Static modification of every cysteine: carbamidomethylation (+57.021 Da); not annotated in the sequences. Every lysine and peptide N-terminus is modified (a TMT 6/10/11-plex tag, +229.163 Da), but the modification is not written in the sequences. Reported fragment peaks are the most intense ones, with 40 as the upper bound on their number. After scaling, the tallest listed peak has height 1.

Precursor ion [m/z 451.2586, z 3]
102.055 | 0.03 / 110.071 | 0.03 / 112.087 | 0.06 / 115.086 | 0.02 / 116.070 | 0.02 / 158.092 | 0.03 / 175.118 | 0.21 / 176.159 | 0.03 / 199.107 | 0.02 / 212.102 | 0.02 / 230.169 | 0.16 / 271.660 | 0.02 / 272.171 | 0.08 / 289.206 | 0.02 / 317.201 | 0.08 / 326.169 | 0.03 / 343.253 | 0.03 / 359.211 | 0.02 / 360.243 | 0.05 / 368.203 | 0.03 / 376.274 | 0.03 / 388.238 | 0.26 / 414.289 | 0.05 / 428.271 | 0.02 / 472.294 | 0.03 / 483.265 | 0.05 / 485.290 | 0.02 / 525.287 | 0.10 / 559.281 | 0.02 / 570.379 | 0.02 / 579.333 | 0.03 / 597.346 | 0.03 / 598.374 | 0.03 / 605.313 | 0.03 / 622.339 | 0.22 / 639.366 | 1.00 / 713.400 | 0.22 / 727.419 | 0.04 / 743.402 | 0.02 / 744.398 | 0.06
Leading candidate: SAPLDPNRPR
How sure: 0.99
PTMs: only the fixed ones | Molecular formula: C55[13C]4H99N18[15N]O17 | Backbone bonds with an ion: 9 of 9 | Neutral mass: 1350.754 Da | Residues the ladder does not order: none
Peak assignments:
- immonium R-NH3, 112.087
- y1-NH3+, 158.092
- y1+, 175.118
- internal-PN, 212.102
- whole tag, 230.169
- y4++, 271.660
- y2+, 272.171
- a1+, 289.206
- b1+, 317.201
- internal-PLD, 326.169
- a2+, 360.243
- internal-PNR, 368.203
- b2+, 388.238
- y3+, 428.271
- b3+, 485.290
- y4-NH3+, 525.287
- a4+, 570.379
- b4+, 598.374
- y5-NH3+, 622.339
- y5+, 639.366
- b5+, 713.400

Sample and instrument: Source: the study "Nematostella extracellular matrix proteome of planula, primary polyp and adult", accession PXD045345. The sample was prepared from Nematostella vectensis. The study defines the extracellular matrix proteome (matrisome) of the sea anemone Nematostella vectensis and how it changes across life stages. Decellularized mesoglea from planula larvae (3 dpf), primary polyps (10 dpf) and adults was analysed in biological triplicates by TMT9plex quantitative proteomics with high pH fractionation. The sample: material: decellularized mesoglea (extracellular matrix). Digestion enzyme: trypsin. Instrument: Q Exactive.